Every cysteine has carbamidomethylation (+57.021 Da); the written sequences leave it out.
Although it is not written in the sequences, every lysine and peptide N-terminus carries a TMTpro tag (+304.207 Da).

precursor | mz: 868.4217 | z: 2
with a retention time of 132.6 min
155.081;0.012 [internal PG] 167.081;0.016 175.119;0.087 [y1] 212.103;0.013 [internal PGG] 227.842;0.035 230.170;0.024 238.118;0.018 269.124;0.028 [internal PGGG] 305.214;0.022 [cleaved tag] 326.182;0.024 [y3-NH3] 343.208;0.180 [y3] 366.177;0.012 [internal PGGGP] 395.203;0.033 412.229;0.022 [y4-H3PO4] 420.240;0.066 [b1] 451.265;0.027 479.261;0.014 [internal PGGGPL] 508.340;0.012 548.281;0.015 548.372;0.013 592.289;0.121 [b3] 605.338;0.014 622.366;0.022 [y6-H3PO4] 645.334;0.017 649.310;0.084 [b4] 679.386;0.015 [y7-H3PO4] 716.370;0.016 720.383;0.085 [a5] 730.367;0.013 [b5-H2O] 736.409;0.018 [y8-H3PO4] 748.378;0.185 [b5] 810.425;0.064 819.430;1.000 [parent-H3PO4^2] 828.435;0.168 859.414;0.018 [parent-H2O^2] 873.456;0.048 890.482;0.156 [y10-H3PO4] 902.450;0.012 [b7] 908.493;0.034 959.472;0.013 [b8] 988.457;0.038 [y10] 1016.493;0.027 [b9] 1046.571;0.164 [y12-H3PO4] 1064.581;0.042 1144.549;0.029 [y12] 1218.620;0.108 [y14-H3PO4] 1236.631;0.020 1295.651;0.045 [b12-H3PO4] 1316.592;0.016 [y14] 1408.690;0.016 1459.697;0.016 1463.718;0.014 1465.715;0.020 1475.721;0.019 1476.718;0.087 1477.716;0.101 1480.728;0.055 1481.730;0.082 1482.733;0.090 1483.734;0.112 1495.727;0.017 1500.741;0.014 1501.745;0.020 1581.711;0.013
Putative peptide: DGDGVPGGGPLS[+79.9663]PAR
Estimated confidence: confident, 99%
Formula: C64[13C]7H116N19[15N]2O27P; Calculated mass: 1734.8263 Da; Mass error: +1.5 ppm; Intensity explained: 67%; Bonds covered: 9 of 14; Source protein: Rho guanine nucleotide exchange factor 1 (ARHGEF1, Q92888); Protein positions: 852-866; Neutral mass: 1734.829 Da; Residues whose order the peaks leave open: G2-D3, P6-G7, P10-S12, P13-A14

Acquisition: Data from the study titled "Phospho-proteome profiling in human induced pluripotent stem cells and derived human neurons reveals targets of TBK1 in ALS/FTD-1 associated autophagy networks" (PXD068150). Organism: Homo sapiens. The sample: method: TMTpro 18-plex, Orbitrap HCD MS2. Proteins were cut into peptides with trypsin. Precursor fragmentation: HCD.